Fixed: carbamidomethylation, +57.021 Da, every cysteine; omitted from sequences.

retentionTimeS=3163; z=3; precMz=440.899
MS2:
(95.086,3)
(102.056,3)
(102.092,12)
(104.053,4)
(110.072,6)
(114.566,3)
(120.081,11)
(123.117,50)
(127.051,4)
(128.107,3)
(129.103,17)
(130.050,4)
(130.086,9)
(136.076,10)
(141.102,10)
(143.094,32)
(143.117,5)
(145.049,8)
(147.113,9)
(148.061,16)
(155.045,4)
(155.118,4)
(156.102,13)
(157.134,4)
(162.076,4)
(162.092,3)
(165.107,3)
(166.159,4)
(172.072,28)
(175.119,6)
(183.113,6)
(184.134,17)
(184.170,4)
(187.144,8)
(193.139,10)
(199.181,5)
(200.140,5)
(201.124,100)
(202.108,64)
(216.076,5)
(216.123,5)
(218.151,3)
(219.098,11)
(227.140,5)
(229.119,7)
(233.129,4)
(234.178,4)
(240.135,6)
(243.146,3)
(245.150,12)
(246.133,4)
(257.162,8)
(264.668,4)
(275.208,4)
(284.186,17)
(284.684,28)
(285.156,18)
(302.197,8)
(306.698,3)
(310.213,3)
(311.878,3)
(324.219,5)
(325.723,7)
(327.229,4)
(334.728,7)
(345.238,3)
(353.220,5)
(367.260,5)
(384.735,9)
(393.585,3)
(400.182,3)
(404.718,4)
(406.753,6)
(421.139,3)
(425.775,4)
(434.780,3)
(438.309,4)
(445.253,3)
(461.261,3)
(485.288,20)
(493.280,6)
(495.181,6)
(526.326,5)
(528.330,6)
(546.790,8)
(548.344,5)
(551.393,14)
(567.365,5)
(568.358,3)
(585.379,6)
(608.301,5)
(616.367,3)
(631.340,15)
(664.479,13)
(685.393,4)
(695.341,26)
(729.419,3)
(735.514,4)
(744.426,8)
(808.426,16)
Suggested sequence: DIGNIISDAM[Oxidation]KK, near certain
Modified residues: oxidation on M10
Monoisotopic mass: 1319.6755 Da
Matched intensity: 28%
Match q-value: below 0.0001
From protein: 60 kDa heat shock protein, mitochondrial (Hspd1, P63038)
Species: Mus musculus
Marked peaks: 147.11 is y1 | 275.21 is y2 | 493.28 is y4 | 608.30 is y5 | 695.34 is y6 | 808.43 is y7 | 404.72 is y7^2 | 461.26 is y8^2 | 546.79 is y10^2 | 229.12 is b2 | 400.18 is b4 | 129.10 is y1-H2O | 130.09 is y1-NH3 | 631.34 is y6-CH4SO | 744.43 is y7-CH4SO | 201.12 is a2 | 285.16 is internal IGN | 421.14 is internal SDAM[Oxidation] | 104.05 is immonium M

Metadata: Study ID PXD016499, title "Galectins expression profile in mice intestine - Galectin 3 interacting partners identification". The origin of the sample is Mus musculus. Recorded for this sample: strain: C57BL/6; material: jejunum enterocytes. Proteins were cut into peptides with trypsin. Method used for fragmentation: HCD.